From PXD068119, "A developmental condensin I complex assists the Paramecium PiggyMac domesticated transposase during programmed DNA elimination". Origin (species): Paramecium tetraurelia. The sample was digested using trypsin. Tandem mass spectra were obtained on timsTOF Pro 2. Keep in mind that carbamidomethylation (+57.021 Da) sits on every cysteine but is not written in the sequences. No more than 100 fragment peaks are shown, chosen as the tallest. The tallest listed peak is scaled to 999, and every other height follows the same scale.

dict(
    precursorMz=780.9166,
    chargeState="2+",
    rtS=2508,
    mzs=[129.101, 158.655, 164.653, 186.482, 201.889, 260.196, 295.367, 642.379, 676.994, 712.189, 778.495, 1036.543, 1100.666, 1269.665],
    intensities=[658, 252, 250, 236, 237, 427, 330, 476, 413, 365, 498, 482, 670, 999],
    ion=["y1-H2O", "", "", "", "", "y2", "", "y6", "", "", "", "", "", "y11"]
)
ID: KYQEEQIGPDILK
Confidence: very likely
Chemical formula: C70H113N17O23 | Error: -0.6 ppm | Intensity explained: 41% | Bond coverage: 3 of 12 | Protein's organism: Paramecium tetraurelia